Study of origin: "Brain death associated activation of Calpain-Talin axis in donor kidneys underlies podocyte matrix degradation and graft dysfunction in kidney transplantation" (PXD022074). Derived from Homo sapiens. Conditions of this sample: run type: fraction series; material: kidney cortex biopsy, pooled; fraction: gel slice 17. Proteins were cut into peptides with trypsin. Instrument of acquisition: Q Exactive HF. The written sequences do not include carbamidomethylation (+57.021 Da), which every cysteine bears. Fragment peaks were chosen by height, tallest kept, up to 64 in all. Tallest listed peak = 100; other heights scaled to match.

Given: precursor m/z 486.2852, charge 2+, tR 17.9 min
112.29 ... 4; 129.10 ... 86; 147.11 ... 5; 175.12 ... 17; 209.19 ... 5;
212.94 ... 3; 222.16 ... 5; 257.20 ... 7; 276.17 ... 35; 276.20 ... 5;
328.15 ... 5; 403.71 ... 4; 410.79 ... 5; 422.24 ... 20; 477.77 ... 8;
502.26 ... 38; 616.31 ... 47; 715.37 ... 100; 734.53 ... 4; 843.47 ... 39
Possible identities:
  KKVNPETR (very high, 99%)
Modifications: none; Calculated mass: 970.5560 Da; Precursor error: -0.1 ppm; Taxon: Homo sapiens; Precursor neutral mass: 970.556 Da
Peak labels: y1 at 175.12, b2 at 257.20, y2 at 276.17, internal-PET at 328.15, y7 2+ at 422.24, precursor-NH3 2+ at 477.77, y4 at 502.26, y5 at 616.31, y6 at 715.37, y7 at 843.47